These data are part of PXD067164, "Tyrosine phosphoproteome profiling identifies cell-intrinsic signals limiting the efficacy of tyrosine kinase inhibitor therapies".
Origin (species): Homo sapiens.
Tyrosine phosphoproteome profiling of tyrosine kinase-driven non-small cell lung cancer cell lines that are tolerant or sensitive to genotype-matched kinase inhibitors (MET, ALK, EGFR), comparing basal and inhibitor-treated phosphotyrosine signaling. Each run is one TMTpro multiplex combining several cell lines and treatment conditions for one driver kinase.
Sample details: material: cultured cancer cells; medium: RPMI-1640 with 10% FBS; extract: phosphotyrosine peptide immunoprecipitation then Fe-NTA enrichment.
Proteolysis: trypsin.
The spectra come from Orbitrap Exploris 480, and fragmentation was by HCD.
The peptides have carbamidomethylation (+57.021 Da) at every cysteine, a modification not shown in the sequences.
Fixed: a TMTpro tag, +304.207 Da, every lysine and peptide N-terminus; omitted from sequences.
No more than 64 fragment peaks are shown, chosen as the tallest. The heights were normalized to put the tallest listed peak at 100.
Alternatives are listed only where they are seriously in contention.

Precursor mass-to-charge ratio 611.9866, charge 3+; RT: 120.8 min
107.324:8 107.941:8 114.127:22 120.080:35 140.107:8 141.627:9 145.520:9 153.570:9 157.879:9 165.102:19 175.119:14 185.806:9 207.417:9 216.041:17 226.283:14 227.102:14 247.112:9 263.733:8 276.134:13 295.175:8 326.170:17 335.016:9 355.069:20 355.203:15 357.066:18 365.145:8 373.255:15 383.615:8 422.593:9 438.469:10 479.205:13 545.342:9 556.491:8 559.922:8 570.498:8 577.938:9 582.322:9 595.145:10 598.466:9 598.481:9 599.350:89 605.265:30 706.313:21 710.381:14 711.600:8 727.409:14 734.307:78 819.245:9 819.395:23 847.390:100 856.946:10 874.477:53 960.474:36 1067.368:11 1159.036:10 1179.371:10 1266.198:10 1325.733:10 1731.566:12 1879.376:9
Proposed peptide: GY(+79.97)ELLFQPEVVR
Probability: 99%
Mods: phosphorylation on Y2; Theoretical neutral mass: 1832.9398 Da; Precursor mass error: -1.0 ppm; Share of listed intensity explained: 59%; Bonds covered: 8 of 11; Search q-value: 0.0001; Organism: Homo sapiens; Precursor neutral mass: 1832.938 Da; Order not shown by the fragments: G1-Y2, P8-E9
What each peak is: 847.390 b4, 599.350 y5, 734.307 b3, 874.477 y7, 960.474 b5, 120.080 immonium F, 605.265 b2, 819.395 a4, 706.313 a3, 216.041 immonium Y(ph), 326.170 int(PEV), 373.255 y3, 355.203 y6-H2O^2+, 710.381 y6-NH3, 727.409 y6, 227.102 int(PE), 175.119 y1, 276.134 int(FQ), 582.322 y5-NH3